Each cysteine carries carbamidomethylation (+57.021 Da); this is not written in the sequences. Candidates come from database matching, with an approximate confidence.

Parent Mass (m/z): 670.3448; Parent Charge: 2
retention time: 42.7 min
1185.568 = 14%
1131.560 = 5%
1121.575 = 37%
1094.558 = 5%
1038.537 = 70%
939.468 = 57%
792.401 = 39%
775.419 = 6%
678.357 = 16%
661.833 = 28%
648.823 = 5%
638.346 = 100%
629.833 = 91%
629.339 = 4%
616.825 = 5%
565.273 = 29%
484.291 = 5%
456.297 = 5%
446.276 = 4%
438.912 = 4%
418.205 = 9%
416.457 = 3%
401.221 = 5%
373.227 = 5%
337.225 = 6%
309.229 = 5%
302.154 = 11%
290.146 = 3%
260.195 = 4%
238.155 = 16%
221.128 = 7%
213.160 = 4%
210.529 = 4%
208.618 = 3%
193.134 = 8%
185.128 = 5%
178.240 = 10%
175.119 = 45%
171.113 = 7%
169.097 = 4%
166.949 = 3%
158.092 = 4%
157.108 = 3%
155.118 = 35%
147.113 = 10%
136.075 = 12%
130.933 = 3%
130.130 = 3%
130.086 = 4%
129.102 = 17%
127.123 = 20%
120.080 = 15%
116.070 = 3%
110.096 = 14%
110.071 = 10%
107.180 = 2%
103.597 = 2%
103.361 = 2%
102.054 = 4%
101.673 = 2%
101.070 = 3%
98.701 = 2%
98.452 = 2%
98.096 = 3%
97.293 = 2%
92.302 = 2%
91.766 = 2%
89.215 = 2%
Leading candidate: [Delta:H(2)C(2)]-KM[Oxidation]VFNIFGADR
Conf.: probable
Calculated mass: 1338.6754 Da
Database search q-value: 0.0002
Precursor neutral mass: 1338.675 Da
Ion assignments:
* 175.119 = y_1
* 290.146 = y_2
* 418.205 = y_4
* 565.273 = y_5
* 678.357 = y_6
* 792.401 = y_7
* 939.468 = y_8
* 1038.537 = y_9
* 1185.568 = y_10
* 155.118 = b_1
* 302.154 = b_2
* 401.221 = b_3
* 775.419 = b_6
* 157.108 = y_1-H2O
* 158.092 = y_1-NH3
* 1121.575 = y_10-CH4SO
* 238.155 = b_2-CH4SO
* 337.225 = b_3-CH4SO
* 484.291 = b_4-CH4SO
* 127.123 = a_1
* 373.227 = a_3
* 638.346 = parent-CH4SO 2+
* 661.833 = parent-NH3 2+
* 120.080 = immonium F

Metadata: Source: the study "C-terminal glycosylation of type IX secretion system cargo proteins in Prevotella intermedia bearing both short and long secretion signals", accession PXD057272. The origin of the sample is Prevotella intermedia ATCC 25611 = DSM 20706. Cleaved with trypsin. Measured on Orbitrap Fusion Lumos.